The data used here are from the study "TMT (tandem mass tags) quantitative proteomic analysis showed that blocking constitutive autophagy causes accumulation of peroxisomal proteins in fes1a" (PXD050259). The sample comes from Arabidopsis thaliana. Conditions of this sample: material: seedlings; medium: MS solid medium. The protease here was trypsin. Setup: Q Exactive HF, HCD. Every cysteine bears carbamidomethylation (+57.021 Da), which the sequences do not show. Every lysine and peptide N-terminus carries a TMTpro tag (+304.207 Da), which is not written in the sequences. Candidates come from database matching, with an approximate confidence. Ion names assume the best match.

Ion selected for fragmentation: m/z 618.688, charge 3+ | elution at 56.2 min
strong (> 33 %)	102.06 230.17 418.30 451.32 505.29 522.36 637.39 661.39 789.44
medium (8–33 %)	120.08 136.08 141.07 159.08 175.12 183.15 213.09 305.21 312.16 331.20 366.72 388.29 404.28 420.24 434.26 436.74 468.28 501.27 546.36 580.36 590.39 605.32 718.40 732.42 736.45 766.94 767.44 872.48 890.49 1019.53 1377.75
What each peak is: Imm-E at 102.06, int. GT-H2O at 141.07, int. GT at 159.08, intact tag at 305.21, b(1) at 418.30, y(1) at 451.32, y(2) at 522.36, b(2) at 546.36, y(3) at 637.39, b(3) at 661.39, b(4) at 732.42, y(4) at 736.45, b(5) at 789.44, b(6)-H2O at 872.48, b(6) at 890.49, b(7) at 1019.53
Peptide call: IQN[Deamidated]AGTEVVDAK (prob. 0.99)
Modified residues: deamidation on N3 | Formula: C68[13C]14H138N16[15N]4O27 | Bonds covered: 11 of 11 | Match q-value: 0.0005 | Order taken from the database: none